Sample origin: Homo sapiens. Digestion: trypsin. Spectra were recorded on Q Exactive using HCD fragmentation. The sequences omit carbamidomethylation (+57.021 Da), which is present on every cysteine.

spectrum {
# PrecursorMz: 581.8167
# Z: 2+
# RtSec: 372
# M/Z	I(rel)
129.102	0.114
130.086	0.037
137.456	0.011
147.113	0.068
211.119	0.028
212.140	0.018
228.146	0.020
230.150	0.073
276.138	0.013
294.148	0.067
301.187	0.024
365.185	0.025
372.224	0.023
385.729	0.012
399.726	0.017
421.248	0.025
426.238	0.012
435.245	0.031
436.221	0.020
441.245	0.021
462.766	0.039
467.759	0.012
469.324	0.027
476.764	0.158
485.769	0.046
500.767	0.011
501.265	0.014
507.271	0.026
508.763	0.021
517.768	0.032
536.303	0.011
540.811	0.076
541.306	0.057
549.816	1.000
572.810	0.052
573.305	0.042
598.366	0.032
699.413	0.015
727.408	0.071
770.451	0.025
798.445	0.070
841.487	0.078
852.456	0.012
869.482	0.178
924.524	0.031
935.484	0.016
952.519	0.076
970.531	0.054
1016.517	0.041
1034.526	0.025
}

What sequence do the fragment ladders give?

The precursor ion (m/z 581.8167, charge 2+) has a neutral mass of 1161.619 Da.

Beginning at water plus a proton (19.018), read the y ions from the C-terminus:
y1 147.113: +128.095 = K
y2 294.148: +147.035 = M(+15.99)
y3 365.185: +71.037 = A
y4 436.221: +71.036 = A
y(n) 935.484: +499.263 = a gap of unknown composition
From: last y ion; to: whole peptide (MH+); difference: 227.14 = a gap that could be A + R, or L/I + N, or Q + V

Take a proton (1.007) as the start and read the b series from the N-terminus:
b2 228.146: +227.139 = a gap that could be A + R, or L/I + N, or Q + V
b4 469.324: +241.178 = a gap that could be K + L/I
b5 598.366: +129.042 = E
b6 727.408: +129.042 = E
b7 798.445: +71.037 = A
b8 869.482: +71.037 = A
b9 1016.517: +147.035 = M(+15.99)
Going from the last b ion to the whole peptide (MH+ minus water): 128.10 = K

So far the sequence reads [227.139][241.178]EEAAM[Oxidation]K, with masses in place of the unread parts.

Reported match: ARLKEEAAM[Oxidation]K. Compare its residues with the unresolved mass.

227.139 Da is AR, whose residues add up to 227.138.
241.178 Da is LK, whose residues add up to 241.179.
The whole peptide comes to 1161.618 Da, against 1161.619 measured.

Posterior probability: 99%
What each peak is: 147.113 is y(1) | 294.148 is y(2) | 365.185 is y(3) | 436.221 is y(4) | 935.484 is y(8) | 228.146 is b(2) | 469.324 is b(4) | 598.366 is b(5) | 727.408 is b(6) | 798.445 is b(7) | 399.726 is b(7)^2 | 869.482 is b(8) | 435.245 is b(8)^2 | 1016.517 is b(9) | 508.763 is b(9)^2 | 129.102 is y(1)-18 | 130.086 is y(1)-17 | 230.150 is y(2)-64 | 276.138 is y(2)-18 | 301.187 is y(3)-64 | 372.224 is y(4)-64 | 501.265 is y(5)-64 | 211.119 is b(2)-17 | 852.456 is b(8)-17 | 426.238 is b(8)-18^2 | 952.519 is b(9)-64 | 699.413 is a(6) | 770.451 is a(7) | 841.487 is a(8) | 549.816 is precursor-64^2 | 572.810 is precursor-18^2 | 573.305 is precursor-17^2